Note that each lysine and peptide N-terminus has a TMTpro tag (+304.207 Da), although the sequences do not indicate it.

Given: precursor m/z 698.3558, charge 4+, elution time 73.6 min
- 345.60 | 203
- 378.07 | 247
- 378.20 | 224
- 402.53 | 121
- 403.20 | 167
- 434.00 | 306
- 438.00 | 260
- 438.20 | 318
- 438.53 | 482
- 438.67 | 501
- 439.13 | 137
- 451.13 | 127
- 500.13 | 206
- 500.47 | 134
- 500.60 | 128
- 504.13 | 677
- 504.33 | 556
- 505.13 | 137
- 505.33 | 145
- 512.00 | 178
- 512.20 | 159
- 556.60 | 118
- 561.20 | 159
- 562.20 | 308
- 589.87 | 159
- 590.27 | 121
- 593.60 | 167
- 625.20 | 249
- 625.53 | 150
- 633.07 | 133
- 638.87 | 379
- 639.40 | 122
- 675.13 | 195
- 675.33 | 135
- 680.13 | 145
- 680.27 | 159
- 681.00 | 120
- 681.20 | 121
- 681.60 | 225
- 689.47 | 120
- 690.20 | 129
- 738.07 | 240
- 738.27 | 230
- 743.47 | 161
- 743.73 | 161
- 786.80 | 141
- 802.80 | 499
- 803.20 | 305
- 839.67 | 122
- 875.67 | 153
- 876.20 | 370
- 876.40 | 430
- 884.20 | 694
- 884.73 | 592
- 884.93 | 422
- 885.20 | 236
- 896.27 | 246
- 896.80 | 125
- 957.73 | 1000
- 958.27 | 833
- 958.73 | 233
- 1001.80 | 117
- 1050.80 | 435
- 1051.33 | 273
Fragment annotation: y4 561.20, y5 +N 675.13, y10++ 625.20, y11++ +L 681.60, y12++ +I 738.27, y13++ +E 802.80, y14++ +Y 884.20, y15++ +F 957.73, y15+++ 638.87, y17++ +N[Deamidated]A 1050.80, b1 +E 434.00, b2 +Q 562.20, b3 +Q 690.20, b5 +N[Deamidated]A 876.40, b12++ 896.27, b14++ +PN 1001.80
Candidates:
- EQQN[Deamidated]AFYEILHLPNLNEEQR	good, 85%
- EQQ[Deamidated]NAFYEILHLPNLNEEQR	speculative, 10%
The peaks do not settle the modification site.
Mods: deamidation on N4; Molecular formula: C117[13C]7H189N31[15N]2O40; Mass error: -0.1 ppm; Explained intensity: 33%; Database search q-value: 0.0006; Observed mass: 2789.394 Da

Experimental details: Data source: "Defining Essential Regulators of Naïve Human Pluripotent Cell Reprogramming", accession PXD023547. Taxonomy: Homo sapiens. Protease: trypsin. MS2 spectra: CID, acquired on Orbitrap Fusion Lumos. Fragments were measured at unit resolution, so match them within 0.5 m/z.